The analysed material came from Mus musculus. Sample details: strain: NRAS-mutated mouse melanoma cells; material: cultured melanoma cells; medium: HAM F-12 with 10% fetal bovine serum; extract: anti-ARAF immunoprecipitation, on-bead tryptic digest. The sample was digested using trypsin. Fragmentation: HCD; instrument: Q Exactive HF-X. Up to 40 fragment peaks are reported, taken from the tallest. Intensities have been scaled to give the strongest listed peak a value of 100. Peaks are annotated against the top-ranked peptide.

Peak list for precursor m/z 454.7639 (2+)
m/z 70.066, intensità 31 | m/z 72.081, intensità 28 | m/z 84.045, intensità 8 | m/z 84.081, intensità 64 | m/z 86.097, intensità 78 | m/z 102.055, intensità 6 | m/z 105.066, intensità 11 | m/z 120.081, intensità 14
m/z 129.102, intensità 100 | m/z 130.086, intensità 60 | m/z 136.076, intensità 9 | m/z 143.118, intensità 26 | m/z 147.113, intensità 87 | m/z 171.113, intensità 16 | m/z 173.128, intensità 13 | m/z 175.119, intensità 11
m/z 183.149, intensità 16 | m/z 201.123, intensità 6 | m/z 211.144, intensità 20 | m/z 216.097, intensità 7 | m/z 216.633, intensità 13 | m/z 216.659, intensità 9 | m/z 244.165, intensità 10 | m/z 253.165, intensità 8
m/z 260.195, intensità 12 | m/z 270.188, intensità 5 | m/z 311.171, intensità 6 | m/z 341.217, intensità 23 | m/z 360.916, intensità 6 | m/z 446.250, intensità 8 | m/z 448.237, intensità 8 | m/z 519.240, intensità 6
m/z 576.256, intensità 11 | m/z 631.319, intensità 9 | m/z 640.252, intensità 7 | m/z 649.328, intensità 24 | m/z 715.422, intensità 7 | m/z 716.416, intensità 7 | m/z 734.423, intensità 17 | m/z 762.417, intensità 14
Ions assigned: 147.113 [y1], 260.195 [y2], 270.188 [b2], 649.328 [b5], 762.417 [b6], 129.102 [y1-H2O], 130.086 [y1-NH3], 311.171 [y5-H2O++], 253.165 [b2-NH3], 631.319 [b5-H2O], 446.250 [precursor-NH3++], 84.045 [imm(E-H2O)], 84.081 [imm(K-NH3)], 86.097 [imm(L/I)], 102.055 [imm(E)], 136.076 [imm(Y)]
Ranked matches:
1. LREYSLK, probable
Mods: none
Calculated mass: 907.5127 Da
Mass error: +0.6 ppm
Share of listed intensity explained: 61%
Precursor neutral mass: 907.513 Da
Order taken from the database: L1-R2, E3-S5